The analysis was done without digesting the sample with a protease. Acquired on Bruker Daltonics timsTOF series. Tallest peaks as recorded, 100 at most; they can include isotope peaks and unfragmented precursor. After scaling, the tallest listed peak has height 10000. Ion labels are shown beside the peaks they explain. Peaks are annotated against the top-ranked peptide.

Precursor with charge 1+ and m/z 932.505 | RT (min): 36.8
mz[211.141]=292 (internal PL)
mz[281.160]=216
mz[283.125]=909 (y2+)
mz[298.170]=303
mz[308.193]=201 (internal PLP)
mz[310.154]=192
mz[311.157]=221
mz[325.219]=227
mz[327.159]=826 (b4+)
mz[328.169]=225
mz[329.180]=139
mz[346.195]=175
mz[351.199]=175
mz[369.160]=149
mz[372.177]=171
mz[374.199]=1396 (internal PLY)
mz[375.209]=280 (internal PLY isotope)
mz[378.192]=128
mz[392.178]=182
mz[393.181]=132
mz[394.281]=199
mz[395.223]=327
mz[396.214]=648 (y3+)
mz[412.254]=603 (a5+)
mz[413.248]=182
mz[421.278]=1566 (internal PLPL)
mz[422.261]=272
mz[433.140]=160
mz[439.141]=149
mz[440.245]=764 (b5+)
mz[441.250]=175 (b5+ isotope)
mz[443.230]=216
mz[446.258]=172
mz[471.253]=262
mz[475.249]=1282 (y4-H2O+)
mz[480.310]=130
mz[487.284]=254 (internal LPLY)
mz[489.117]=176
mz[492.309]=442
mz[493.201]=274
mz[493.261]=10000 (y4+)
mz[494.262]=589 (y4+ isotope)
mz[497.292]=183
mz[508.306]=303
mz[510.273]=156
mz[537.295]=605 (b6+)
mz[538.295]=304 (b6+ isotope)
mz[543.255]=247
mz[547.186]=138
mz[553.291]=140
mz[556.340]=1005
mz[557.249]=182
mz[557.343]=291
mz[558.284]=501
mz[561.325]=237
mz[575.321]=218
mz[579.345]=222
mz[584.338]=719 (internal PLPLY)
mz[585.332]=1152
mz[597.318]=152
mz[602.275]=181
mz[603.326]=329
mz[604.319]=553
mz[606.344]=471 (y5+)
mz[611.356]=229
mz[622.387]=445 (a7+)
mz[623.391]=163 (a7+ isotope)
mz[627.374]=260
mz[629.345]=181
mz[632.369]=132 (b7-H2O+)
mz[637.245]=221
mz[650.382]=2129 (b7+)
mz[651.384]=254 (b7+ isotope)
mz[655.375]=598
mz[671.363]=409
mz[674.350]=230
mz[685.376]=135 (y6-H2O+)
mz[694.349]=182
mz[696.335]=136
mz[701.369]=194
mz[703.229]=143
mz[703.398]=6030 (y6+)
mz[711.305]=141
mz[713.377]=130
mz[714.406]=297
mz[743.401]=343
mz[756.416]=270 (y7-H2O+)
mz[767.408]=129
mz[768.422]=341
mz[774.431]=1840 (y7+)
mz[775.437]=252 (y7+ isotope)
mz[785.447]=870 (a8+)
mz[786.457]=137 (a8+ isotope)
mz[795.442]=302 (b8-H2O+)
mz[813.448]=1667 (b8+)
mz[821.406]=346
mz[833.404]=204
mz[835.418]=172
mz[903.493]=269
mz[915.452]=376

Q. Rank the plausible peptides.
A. SAAPLPLYT
Match confidence: high
Not ruled out: none found

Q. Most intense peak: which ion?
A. The peak at m/z 493.261 is the ion y4+, which here means the last 4 residues (PLYT), charge 1+.

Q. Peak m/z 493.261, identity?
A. The ion y4+ accounts for m/z 493.261: the last 4 residues (PLYT), charge 1+.

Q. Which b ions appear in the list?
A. b4, b5, b6, b7 and b8.

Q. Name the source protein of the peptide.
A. Histone deacetylase 4 (HDAC4, P56524), residues 339 to 347.